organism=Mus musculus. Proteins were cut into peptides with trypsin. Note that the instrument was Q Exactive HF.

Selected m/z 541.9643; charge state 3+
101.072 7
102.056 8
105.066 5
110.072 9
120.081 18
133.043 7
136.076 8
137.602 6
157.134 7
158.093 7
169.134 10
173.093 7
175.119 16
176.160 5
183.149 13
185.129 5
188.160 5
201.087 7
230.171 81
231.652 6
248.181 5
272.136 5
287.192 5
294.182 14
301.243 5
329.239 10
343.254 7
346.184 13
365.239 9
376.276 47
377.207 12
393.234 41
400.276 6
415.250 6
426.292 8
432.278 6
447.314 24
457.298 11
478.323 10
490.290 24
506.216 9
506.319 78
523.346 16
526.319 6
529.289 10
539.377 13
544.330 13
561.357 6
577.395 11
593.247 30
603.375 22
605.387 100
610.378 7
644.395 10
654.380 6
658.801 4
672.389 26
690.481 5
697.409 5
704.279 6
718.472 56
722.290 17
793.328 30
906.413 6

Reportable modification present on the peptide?
Yes. The peptide carries the following: a TMT 6/10/11-plex tag on the N-terminus and carbamidomethylation on C9.

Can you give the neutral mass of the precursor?
From (m/z − 1.00728) × 3 we get 1622.871 Da.

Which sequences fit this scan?
[TMT6plex]-YLVLIAESC[Carbamidomethyl]GNR
Conf.: 99%
Alternative assignments: none in contention

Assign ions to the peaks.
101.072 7 unassigned
102.056 8 imm(E)
105.066 5 unassigned
110.072 9 unassigned
120.081 18 unassigned
133.043 7 imm(C(cam))
136.076 8 imm(Y)
137.602 6 unassigned
157.134 7 internal-IA-CO
158.093 7 y1-NH3
169.134 10 unassigned
173.093 7 internal-AE-CO
175.119 16 y1
176.160 5 unassigned
183.149 13 unassigned
185.129 5 internal-IA
188.160 5 unassigned
201.087 7 internal-AE
230.171 81 tag ion
231.652 6 unassigned
248.181 5 unassigned
272.136 5 y2-NH3
287.192 5 unassigned
294.182 14 unassigned
301.243 5 unassigned
329.239 10 unassigned
343.254 7 unassigned
346.184 13 y3
365.239 9 a1
376.276 47 unassigned
377.207 12 unassigned
393.234 41 b1
400.276 6 unassigned
415.250 6 unassigned
426.292 8 unassigned
432.278 6 unassigned
447.314 24 unassigned
457.298 11 unassigned
478.323 10 a2
490.290 24 unassigned
506.216 9 y4
506.319 78 b2
523.346 16 unassigned
526.319 6 unassigned
529.289 10 unassigned
539.377 13 unassigned
544.330 13 unassigned
561.357 6 unassigned
577.395 11 a3
593.247 30 y5
603.375 22 unassigned
605.387 100 b3
610.378 7 unassigned
644.395 10 unassigned
654.380 6 unassigned
658.801 4 unassigned
672.389 26 unassigned
690.481 5 a4
697.409 5 unassigned
704.279 6 y6-H2O
718.472 56 b4
722.290 17 y6
793.328 30 y7
906.413 6 y8

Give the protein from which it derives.
Striated muscle-specific serine/threonine-protein kinase (Speg, Q62407), residues 3029 to 3040.

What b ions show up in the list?
b1, b2, b3 and b4.